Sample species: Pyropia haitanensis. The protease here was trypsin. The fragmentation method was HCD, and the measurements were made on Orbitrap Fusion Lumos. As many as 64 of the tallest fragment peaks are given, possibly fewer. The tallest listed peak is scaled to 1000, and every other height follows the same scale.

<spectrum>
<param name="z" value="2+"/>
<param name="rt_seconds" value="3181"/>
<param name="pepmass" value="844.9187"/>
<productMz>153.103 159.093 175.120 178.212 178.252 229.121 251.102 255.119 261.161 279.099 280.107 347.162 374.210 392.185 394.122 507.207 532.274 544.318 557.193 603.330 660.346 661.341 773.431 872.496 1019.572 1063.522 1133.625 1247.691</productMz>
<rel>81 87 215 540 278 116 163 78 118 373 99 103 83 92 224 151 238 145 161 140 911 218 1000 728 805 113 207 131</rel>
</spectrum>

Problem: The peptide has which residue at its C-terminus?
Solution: Arginine, symbol R.

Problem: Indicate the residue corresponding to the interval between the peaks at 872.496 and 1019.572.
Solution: They sit 147.076 apart, and that matches phenylalanine (F) (residue mass 147.068).

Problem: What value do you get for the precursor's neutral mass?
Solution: 1687.823 Da = 2 × (m/z − 1.00728).

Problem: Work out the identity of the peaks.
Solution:
m/z 175.120: y1 +R
m/z 603.330: y7
m/z 660.346: y8 +G
m/z 773.431: y9 +I
m/z 872.496: y10 +V
m/z 1019.572: y11 +F
m/z 1247.691: y13 +DL
m/z 279.099: b2 +YD
m/z 557.193: b4 +YD
m/z 251.102: a2
m/z 229.121: int(DL)
m/z 261.161: int(LF)
m/z 392.185: int(YDL)
m/z 507.207: int(DYDL)

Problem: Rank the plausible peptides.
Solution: YDYDLFVIGAGSGGVR
Probability correct: 0.99

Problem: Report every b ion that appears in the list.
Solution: b2 and b4.

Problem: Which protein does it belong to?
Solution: Uncharacterized protein (I4F81_000123, A0ACC3BHY4, Pyropia yezoensis), residues 77 to 92 (not unique: other genes encoding it, 2).

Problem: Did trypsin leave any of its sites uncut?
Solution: No missed sites.